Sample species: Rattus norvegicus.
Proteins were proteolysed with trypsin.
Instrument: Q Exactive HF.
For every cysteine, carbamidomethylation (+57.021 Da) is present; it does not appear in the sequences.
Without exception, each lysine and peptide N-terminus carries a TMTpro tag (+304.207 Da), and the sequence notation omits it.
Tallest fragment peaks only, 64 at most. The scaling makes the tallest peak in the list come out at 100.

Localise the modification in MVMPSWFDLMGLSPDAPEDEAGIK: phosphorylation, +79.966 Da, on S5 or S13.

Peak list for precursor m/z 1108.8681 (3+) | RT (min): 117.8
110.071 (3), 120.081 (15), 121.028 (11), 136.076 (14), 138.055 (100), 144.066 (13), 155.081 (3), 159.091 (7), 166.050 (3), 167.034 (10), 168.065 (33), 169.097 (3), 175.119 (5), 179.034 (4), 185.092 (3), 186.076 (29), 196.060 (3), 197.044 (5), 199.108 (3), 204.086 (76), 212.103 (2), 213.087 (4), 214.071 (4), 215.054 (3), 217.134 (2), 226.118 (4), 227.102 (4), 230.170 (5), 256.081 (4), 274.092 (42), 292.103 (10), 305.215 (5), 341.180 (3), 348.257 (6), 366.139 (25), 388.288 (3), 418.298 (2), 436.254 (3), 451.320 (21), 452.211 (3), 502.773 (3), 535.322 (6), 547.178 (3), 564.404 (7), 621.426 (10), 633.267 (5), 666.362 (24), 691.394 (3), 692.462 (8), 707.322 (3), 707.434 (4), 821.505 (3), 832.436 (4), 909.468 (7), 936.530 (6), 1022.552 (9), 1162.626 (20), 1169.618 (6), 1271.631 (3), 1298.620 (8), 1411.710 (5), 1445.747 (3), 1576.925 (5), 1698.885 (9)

The site is S13: MVMPSWFDLMGLS[Phospho]PDAPEDEAGIK. b8 at 1298.620 and b9 at 1411.710 will fit S13 but will not fit S5.

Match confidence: 99%
Peak annotations:
F immonium: 120.081
W immonium: 159.091
cleaved tag: 305.215
b1: 436.254
y1: 451.320
b2: 535.322
y2: 564.404
y3: 621.426
internal-PSWFD: 633.267
b3: 666.362
y4: 692.462
y5: 821.505
b5-H2O: 832.436
y6: 936.530
y8: 1162.626
b8: 1298.620
b9: 1411.710
y11: 1445.747